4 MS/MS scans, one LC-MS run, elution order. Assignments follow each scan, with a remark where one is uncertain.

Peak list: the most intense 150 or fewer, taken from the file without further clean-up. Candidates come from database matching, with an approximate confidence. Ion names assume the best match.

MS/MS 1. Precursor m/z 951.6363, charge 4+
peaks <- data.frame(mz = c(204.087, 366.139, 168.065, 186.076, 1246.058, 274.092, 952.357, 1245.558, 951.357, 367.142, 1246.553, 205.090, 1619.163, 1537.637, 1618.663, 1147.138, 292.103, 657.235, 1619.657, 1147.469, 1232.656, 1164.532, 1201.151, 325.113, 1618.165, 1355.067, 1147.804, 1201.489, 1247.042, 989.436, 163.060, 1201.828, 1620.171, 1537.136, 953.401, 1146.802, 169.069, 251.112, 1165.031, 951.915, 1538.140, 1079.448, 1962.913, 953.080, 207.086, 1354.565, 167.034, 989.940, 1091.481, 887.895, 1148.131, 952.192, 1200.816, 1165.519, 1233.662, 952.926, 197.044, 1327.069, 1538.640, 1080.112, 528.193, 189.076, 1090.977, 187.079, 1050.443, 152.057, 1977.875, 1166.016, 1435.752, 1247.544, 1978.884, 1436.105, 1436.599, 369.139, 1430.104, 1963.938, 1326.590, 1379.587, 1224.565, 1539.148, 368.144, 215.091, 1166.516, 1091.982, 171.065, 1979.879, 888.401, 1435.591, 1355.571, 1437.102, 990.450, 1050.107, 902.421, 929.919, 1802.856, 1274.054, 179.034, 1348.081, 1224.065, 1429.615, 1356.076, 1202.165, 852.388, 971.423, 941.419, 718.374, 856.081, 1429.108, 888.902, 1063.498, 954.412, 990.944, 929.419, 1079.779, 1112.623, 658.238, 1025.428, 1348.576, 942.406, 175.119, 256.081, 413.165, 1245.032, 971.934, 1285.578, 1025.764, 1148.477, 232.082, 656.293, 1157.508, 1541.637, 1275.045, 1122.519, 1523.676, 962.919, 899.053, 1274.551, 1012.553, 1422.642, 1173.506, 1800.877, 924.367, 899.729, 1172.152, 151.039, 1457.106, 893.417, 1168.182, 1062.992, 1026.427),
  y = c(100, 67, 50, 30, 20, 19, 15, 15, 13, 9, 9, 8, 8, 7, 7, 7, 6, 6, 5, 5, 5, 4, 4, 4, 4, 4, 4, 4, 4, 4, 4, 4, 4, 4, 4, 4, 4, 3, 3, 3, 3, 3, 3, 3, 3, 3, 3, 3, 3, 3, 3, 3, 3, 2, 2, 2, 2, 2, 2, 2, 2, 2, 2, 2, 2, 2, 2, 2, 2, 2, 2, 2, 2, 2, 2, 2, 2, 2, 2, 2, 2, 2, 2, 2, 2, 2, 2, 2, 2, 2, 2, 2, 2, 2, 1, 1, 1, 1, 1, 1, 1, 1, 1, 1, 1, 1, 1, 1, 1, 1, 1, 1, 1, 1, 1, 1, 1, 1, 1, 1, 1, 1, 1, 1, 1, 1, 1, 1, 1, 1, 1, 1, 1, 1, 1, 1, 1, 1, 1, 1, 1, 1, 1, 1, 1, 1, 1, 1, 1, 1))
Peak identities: 175.119 y1 +R | 656.293 y5 | 1285.578 y11 | 1422.642 y12 +H | 1523.676 y13 +T | 168.065 HexNAc-2H2O | 186.076 HexNAc-H2O | 204.087 HexNAc | 366.139 HexHexNAc | 528.193 Hex2HexNAc | 887.895 Y0^2 | 989.436 Y1^2 | 1090.977 Y2^2 | 1977.875 Y1 | 169.069 HexNAc-2H2O isotope | 187.079 HexNAc-H2O isotope | 205.090 HexNAc isotope | 367.142 HexHexNAc isotope | 368.144 HexHexNAc 2nd isotope | 888.401 Y0^2 isotope | 888.902 Y0^2 2nd isotope | 989.940 Y1^2 isotope | 990.450 Y1^2 2nd isotope | 990.944 Y1^2 3rd isotope | 1091.481 Y2^2 isotope | 1091.982 Y2^2 2nd isotope | 1978.884 Y1 isotope | 1979.879 Y1 2nd isotope
Hits:
1) NHTHGAC[+57.0215]LVEC[+57.0215]PSHR, glycosylated (about 2029 Da of glycan, composition uncertain)	probable

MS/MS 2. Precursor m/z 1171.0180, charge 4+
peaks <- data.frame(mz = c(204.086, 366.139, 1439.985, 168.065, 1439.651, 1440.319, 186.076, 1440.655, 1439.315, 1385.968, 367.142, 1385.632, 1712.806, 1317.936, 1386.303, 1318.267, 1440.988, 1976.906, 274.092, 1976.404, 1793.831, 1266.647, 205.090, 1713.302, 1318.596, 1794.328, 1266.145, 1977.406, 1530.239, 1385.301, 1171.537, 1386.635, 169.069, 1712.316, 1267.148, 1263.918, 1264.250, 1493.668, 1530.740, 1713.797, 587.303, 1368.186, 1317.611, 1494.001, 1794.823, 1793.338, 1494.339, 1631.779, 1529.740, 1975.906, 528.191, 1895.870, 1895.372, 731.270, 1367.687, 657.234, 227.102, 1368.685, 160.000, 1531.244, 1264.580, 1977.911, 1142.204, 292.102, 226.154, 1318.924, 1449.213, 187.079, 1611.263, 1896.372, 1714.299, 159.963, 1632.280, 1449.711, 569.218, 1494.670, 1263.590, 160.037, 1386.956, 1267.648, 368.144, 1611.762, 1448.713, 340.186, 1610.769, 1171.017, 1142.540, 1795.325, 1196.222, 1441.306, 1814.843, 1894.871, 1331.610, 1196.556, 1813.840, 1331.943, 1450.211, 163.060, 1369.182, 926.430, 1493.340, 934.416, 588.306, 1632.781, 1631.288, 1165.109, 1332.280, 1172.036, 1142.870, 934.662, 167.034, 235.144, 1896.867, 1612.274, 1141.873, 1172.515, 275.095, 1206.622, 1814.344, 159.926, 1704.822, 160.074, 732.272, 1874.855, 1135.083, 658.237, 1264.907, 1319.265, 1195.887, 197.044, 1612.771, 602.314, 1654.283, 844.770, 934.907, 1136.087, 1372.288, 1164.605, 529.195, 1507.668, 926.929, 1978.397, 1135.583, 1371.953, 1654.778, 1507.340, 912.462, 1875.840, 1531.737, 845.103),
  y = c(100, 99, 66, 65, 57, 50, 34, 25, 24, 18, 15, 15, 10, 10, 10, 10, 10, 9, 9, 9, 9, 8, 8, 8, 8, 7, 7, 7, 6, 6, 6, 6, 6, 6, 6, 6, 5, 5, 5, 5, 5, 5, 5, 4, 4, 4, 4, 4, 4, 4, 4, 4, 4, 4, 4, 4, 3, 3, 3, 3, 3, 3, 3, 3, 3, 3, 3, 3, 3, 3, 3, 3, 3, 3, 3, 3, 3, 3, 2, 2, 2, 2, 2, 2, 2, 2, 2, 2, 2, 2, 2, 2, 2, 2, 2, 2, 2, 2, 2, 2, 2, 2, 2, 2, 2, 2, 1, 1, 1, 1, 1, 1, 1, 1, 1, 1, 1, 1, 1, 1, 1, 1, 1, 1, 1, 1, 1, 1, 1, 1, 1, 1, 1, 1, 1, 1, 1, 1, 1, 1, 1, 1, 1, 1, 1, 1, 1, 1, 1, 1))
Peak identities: none
Hits: none found

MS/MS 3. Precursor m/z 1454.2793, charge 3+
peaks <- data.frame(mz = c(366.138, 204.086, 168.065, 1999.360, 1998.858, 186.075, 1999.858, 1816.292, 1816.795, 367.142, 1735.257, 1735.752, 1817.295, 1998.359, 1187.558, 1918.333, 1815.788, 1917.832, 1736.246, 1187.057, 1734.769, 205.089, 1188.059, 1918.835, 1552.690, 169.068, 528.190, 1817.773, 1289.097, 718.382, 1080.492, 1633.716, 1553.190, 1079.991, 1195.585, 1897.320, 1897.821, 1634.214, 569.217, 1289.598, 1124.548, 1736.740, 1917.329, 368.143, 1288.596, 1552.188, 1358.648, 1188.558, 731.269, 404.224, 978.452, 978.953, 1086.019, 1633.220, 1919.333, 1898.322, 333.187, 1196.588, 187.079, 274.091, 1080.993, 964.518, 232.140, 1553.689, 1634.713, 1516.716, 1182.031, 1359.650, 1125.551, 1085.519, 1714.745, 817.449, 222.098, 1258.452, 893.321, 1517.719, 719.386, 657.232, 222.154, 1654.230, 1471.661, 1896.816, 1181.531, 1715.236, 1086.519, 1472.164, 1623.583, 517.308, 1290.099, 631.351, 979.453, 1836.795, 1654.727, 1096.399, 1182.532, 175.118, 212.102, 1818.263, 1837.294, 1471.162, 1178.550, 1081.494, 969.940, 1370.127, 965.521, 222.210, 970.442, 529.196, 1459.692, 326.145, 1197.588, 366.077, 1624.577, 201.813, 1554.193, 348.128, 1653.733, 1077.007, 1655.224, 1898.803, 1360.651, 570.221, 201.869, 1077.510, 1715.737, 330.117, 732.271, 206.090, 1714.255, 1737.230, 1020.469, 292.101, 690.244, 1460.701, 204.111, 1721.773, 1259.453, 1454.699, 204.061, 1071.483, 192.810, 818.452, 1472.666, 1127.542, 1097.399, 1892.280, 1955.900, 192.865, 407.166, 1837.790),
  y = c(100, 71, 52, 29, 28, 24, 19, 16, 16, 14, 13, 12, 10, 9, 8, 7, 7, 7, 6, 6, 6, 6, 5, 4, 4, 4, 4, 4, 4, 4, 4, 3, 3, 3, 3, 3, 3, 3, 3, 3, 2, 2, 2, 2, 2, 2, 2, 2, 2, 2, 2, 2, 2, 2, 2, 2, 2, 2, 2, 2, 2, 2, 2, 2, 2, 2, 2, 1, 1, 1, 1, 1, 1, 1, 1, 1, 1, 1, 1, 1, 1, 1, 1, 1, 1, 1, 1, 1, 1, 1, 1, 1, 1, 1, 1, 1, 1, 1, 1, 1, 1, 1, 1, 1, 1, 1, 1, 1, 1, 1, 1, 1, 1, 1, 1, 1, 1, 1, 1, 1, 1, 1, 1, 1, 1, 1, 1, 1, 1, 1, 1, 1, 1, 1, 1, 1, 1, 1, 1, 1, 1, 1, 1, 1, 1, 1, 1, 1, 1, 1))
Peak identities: 232.140 y2 +GR | 333.187 y3 +T | 404.224 y4 +A | 517.308 y5 +L | 718.382 y7 +SN | 817.449 y8 +V | 964.518 y9 +F | 1124.548 y10 +C[+57.0215] | 1195.585 y11 +A | 1358.648 y12 +Y | 1516.716 y14 +GT | 978.452 y18^2 | 168.065 HexNAc-2H2O | 186.075 HexNAc-H2O | 204.086 HexNAc | 366.138 HexHexNAc | 528.190 Hex2HexNAc | 1085.519 Y0^2 | 1187.057 Y1^2 | 1288.596 Y2^2 | 212.102 internal PN | 326.145 internal PNN | 169.068 HexNAc-2H2O isotope | 187.079 HexNAc-H2O isotope | 205.089 HexNAc isotope | 206.090 HexNAc 2nd isotope | 367.142 HexHexNAc isotope | 368.143 HexHexNAc 2nd isotope | 529.196 Hex2HexNAc isotope | 719.386 y7 isotope | 818.452 y8 isotope | 965.521 y9 isotope | 978.953 y18^2 isotope | 979.453 y18^2 2nd isotope | 1086.019 Y0^2 isotope | 1086.519 Y0^2 2nd isotope | 1125.551 y10 isotope | 1187.558 Y1^2 isotope | 1188.059 Y1^2 2nd isotope | 1188.558 Y1^2 3rd isotope | 1196.588 y11 isotope | 1197.588 y11 2nd isotope | 1289.097 Y2^2 isotope | 1289.598 Y2^2 2nd isotope | 1290.099 Y2^2 3rd isotope | 1359.650 y12 isotope | 1360.651 y12 2nd isotope | 1517.719 y14 isotope
Hits:
1) ITPNNN[+2190.7932]GTYAC[+57.0215]FVSNLATGR	probable

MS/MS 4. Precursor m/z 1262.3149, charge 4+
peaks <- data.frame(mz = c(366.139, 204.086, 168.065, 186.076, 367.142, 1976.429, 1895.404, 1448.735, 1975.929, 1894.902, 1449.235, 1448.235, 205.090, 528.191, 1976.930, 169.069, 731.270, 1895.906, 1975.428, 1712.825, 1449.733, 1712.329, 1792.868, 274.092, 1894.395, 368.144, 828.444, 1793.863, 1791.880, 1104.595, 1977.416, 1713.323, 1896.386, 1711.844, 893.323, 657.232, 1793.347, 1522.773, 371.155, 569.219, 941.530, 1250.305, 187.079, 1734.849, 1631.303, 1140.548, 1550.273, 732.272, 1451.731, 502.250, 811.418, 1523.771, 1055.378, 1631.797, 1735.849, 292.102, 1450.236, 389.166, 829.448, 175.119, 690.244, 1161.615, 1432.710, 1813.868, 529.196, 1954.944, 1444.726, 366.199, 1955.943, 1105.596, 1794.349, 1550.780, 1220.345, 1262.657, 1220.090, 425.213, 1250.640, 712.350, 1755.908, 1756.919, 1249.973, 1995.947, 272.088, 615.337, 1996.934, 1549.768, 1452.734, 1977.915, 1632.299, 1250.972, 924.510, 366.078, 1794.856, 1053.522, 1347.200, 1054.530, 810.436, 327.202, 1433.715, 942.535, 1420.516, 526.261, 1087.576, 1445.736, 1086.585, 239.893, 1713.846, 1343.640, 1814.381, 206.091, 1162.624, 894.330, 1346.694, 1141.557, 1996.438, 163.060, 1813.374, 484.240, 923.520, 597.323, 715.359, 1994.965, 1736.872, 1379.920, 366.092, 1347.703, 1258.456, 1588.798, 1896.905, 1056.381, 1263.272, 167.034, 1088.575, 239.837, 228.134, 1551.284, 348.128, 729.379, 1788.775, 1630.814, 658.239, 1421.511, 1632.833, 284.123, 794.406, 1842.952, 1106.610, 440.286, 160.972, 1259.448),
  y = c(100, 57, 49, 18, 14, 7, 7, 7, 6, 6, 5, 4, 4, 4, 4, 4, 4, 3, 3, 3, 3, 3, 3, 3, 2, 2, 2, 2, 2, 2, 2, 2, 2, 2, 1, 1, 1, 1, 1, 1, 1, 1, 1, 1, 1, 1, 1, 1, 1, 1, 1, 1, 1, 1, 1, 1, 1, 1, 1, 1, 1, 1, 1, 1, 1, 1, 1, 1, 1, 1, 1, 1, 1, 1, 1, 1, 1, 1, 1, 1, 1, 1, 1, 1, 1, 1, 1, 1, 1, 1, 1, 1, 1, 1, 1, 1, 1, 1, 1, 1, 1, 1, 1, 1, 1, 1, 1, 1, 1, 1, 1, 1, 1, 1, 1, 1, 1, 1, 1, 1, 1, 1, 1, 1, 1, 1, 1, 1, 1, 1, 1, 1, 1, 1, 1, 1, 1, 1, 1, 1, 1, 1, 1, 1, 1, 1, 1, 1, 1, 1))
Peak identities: none
Hits: no peptide assigned

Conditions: Proteins were proteolysed with trypsin. Peptides were fragmented with HCD.